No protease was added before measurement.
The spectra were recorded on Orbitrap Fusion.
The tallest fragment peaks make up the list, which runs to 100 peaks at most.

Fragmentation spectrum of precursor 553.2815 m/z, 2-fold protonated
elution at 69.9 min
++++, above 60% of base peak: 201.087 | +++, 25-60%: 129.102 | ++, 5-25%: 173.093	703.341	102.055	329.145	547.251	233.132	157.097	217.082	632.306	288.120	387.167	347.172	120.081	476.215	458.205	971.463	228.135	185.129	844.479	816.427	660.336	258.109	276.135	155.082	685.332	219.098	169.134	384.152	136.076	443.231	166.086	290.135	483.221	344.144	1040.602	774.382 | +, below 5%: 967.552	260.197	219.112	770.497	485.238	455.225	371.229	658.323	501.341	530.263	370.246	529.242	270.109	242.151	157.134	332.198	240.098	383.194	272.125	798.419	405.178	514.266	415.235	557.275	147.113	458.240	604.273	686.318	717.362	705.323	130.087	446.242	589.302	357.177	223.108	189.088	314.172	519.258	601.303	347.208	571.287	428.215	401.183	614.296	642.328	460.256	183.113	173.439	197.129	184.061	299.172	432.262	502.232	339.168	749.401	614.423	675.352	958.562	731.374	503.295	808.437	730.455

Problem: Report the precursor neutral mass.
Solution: M = (m/z − 1.00728) × 2 = 1104.548 Da.

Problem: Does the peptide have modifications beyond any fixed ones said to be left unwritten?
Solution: No modifications to list.

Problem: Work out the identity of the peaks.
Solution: Imm-E at 102.055 | Imm-F at 120.081 | a2 at 129.102 | b2 at 157.097 | y2-H2O at 201.087 | y2 at 219.098 | b3 at 228.135 | y3-H2O at 272.125 | y3 at 290.135 | IAE internal at 314.172 | AEQ internal at 329.145 | FAI internal at 332.198 | b4-H2O at 339.168 | QFA internal at 347.172 | b4 at 357.177 | EQF-H2O internal at 387.167 | EQF internal at 405.178 | VAEQ internal at 428.215 | QFAI internal at 460.256 | AEQF internal at 476.215 | b5 at 485.238 | b6-H2O at 614.296 | b6 at 632.306 | a7 at 675.352 | b7-H2O at 685.332 | b7-NH3 at 686.318 | b7 at 703.341 | y7-H2O at 731.374 | b8-H2O at 798.419 | b8 at 816.427

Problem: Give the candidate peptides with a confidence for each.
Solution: GVAEQFAIAEA (confidence 0.99)